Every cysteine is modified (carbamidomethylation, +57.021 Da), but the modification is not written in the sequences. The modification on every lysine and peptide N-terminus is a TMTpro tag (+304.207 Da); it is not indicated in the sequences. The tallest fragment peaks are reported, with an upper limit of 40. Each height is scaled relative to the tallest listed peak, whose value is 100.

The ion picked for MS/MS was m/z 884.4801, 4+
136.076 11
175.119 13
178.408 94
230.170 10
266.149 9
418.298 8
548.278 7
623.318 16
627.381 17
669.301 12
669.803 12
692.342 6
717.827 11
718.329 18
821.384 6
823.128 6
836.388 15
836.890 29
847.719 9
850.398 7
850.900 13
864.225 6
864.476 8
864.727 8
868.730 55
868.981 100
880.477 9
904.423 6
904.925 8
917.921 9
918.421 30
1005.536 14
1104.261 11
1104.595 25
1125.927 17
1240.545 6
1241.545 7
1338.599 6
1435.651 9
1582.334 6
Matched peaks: y1 +R = 175.119, y5 = 627.381, y8 +NTY = 1005.536, b1 +L = 418.298, Imm-Y = 136.076
What it could be:
1. LYTEKAYKTEM[+15.9949]QDNTYPEILR | weak, 60%
2. another sequence or form | weak, 40%
Measured neutral mass: 3533.891 Da

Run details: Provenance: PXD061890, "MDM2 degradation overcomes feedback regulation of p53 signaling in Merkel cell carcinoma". Sample origin: Homo sapiens. Digestion: trypsin. Peptides were fragmented with HCD and the spectra were recorded on Orbitrap Fusion Lumos.